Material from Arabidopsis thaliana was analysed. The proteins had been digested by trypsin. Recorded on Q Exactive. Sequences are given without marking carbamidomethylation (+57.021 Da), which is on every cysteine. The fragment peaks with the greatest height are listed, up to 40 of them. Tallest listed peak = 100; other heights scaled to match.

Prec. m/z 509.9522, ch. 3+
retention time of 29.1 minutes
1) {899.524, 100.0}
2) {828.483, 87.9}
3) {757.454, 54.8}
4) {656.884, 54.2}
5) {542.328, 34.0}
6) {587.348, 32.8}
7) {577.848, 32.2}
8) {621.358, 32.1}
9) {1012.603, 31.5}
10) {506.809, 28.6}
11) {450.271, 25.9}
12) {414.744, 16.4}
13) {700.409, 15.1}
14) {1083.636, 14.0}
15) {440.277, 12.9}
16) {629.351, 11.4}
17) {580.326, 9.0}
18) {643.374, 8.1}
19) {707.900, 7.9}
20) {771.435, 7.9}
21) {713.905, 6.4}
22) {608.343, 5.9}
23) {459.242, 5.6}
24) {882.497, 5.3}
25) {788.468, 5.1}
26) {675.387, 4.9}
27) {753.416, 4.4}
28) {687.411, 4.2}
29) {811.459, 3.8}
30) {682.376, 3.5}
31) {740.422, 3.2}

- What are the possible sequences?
  TNASAALAAGIFHRK
Assignment confidence: very strong, 99%

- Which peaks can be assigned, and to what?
  440.277 (y3) | 587.348 (y4) | 757.454 (y6) | 828.483 (y7) | 414.744 (y7++) | 899.524 (y8) | 450.271 (y8++) | 1012.603 (y9) | 506.809 (y9++) | 1083.636 (y10) | 542.328 (y10++) | 577.848 (y11++) | 621.358 (y12++) | 656.884 (y13++) | 713.905 (y14++) | 740.422 (y6-NH3) | 811.459 (y7-NH3) | 882.497 (y8-NH3) | 682.376 (b14-H2O++)